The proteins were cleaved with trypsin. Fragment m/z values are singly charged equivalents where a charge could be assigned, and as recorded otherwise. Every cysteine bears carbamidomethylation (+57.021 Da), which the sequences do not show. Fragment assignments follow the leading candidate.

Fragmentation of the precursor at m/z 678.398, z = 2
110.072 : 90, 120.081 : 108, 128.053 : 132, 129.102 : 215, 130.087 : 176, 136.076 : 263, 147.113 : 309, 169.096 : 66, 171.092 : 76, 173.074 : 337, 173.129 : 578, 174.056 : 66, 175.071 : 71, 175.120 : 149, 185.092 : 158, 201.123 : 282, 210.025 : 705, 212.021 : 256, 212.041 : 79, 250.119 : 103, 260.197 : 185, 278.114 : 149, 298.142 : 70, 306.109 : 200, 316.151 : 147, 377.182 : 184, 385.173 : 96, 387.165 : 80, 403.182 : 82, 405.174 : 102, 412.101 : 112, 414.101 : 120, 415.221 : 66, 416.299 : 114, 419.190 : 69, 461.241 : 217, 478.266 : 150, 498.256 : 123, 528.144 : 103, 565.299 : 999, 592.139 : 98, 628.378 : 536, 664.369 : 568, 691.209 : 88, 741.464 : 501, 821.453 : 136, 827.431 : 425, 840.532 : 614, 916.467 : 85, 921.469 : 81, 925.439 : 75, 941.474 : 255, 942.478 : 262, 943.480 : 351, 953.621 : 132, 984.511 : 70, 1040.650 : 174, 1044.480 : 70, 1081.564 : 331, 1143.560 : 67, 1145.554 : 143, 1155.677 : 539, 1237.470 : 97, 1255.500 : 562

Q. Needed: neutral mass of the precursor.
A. Using (m/z − 1.00728) × 2, the mass is 1354.781 Da.

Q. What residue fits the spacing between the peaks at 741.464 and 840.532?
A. Gap: 99.068 | Match: valine (V) | Residue mass: 99.068

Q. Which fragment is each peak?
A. 175.120: y1, 416.299: y3, 628.378: y5, 741.464: y6, 840.532: y7, 953.621: y8, 1040.650: y9, 1155.677: y10, 201.123: b2, 316.151: b3, 403.182: b4, 298.142: b3-18, 385.173: b4-18, 498.256: b5-18, 173.129: a2, 415.221: int VDSL

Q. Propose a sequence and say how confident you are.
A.
#1 TVDSLVLPDLKR | 0.99

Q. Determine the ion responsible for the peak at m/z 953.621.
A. The ion y8 accounts for m/z 953.621: the last 8 residues (LVLPDLKR), charge 1+.

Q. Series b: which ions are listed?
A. b2, b3 and b4.

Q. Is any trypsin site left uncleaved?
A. The missed-cleavage count is 1, with no cut after K11.

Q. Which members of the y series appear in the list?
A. y1, y3, y5, y6, y7, y8, y9 and y10.